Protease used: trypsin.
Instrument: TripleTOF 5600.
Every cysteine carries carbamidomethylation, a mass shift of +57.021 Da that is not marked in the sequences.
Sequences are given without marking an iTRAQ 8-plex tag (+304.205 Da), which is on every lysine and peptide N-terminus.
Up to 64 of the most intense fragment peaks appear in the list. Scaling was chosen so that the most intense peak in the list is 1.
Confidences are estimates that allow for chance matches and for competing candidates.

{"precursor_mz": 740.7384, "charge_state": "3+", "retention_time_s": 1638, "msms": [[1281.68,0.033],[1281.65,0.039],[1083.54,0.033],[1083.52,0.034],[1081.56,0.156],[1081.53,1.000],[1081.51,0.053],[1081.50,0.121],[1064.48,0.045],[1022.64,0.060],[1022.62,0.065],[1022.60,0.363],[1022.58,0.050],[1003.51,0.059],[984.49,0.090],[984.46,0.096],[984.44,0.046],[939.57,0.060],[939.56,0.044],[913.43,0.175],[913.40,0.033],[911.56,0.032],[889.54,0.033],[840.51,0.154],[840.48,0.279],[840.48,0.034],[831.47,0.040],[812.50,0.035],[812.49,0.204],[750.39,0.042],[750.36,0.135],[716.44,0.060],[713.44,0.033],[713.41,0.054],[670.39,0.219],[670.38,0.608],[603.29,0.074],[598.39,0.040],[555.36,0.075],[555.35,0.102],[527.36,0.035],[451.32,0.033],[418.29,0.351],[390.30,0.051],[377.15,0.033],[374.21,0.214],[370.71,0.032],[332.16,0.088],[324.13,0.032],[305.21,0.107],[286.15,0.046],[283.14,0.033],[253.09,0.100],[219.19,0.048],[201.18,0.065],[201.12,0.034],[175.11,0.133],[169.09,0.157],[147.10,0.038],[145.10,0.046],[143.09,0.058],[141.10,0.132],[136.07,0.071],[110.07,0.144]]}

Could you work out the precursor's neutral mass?
Result 2219.193 Da; calc: (m/z − 1.00728) × 3.

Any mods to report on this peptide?
No, none to report.

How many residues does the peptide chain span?
17 residues.

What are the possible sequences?
IHDAVVTVPAYFNDAQR
Chance of being right: 99%

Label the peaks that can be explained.
374.21 [y3]; 603.29 [y5]; 750.36 [y6]; 913.40 [y7]; 984.46 [y8]; 1081.51 [y9]; 1281.65 [y11]; 418.29 [b1]; 555.36 [b2]; 670.39 [b3]; 840.48 [b5]; 939.56 [b6]; 286.15 [y2-17]; 1064.48 [y9-17]; 1022.60 [b7-18]; 390.30 [a1]; 527.36 [a2]; 812.50 [a5]; 911.56 [a6]; 324.13 [HDA internal]; 332.16 [PAY internal]; 377.15 [FND internal]

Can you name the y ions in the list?
y3, y5, y6, y7, y8, y9 and y11.

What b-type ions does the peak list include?
b1, b2, b3, b5 and b6.

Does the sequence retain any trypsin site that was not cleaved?
No.